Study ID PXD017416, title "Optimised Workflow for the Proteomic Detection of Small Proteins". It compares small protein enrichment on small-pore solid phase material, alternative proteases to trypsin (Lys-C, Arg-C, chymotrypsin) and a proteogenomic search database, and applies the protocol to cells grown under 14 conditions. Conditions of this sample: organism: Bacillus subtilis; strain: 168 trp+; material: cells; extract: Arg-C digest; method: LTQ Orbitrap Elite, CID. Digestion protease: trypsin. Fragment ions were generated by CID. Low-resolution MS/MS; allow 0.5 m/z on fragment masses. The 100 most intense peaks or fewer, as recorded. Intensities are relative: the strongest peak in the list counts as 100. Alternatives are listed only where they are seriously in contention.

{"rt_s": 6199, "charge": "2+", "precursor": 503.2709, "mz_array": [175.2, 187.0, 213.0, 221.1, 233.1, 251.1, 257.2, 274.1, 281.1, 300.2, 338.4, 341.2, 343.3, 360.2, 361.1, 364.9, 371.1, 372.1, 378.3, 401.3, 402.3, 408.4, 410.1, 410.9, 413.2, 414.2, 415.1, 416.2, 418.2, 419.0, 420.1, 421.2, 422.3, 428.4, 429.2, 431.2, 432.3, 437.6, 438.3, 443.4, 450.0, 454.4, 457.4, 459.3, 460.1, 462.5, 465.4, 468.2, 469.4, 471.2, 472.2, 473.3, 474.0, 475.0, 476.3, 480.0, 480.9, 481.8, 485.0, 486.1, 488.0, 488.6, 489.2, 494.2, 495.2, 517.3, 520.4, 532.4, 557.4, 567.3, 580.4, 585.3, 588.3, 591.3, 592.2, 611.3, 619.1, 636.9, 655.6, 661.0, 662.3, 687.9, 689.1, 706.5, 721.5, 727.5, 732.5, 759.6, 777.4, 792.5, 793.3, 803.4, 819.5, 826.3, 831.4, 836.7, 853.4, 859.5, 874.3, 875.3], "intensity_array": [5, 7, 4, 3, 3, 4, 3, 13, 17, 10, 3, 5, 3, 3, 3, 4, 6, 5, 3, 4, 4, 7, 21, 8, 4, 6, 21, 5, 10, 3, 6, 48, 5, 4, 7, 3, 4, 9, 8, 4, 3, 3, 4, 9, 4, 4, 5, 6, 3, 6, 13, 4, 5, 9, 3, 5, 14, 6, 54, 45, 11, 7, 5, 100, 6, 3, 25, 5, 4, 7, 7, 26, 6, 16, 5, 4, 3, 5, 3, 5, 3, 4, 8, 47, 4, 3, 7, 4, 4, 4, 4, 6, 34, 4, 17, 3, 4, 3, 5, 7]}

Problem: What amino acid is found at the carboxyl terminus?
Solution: Arginine, written R.

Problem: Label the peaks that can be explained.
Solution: y2 (274.1); y3 (421.2); y4 (520.4); y5 (591.3); y6 (706.5); y7 (819.5); y8^2 (475.0); b2 (187.0); b3 (300.2); b4 (415.1); b6 (585.3); b8 (831.4); y2-NH3 (257.2); b5-H2O (468.2); b6-H2O (567.3); p-H2O^2 (494.2); b4+i (416.2); y3+i (422.3); y5+i (592.2)

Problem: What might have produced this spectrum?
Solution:
1. GEIDAVFVR | 99%

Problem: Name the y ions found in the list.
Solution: y2, y3, y4, y5, y6, y7 and y8.